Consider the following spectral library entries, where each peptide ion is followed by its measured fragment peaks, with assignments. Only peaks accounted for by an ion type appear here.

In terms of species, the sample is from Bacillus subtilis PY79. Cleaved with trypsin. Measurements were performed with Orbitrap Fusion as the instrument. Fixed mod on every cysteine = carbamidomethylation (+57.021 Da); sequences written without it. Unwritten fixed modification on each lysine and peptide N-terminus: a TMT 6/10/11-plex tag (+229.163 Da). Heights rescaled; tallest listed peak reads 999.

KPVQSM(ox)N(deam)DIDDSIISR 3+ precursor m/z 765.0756
175.119	270	y1
201.124	82	internal SI
230.171	822	tag ion
245.125	154	y2-NH3
262.152	111	y2
325.188	84	internal PVQ
358.210	88	y3-NH3
375.236	91	y3
392.280	319	b3++
488.321	89	y4
559.435	743	a1
575.353	999	y5
587.430	911	b1
684.482	143	b2
690.381	641	y6
755.557	861	a3
783.552	101	b3
805.408	317	y7
883.615	441	a4
911.611	725	b4
918.492	594	y8
970.647	447	a5
998.643	440	b5
1033.518	481	y9
1081.686	126	b6-CH4SO
1148.546	283	y10
1196.708	456	b7-CH4SO
1231.583	176	y11-CH4SO
1318.615	267	y12-CH4SO
1375.735	237	b8
1539.847	255	b10-CH4SO
1642.794	342	y15-CH4SO
2293.218	126	parent
Probability correct: 0.99

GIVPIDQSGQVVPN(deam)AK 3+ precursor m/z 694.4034
101.071	80	immonium Q
230.171	913	tag ion
326.172	149	internal PID
372.282	66	a2
376.277	503	y1
400.277	259	b2
447.314	474	y2
471.351	65	a3
499.346	999	b3
562.342	168	y3
659.395	880	y4
681.488	71	a5
709.484	323	b5
758.463	184	y5
824.510	376	b6
952.570	131	b7
1096.622	68	b9
1224.679	65	b10
Probability correct: 0.99

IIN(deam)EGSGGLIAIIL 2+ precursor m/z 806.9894
102.055	38	immonium E
227.176	41	y2-H2O
230.170	330	tag ion
245.186	40	y2
343.254	50	b1
456.340	74	b2
571.366	179	b3
700.414	101	b4
958.506	999	b8
1043.595	152	a9
1071.592	909	b9
1184.678	150	b10
1255.716	98	b11
Probability correct: 0.99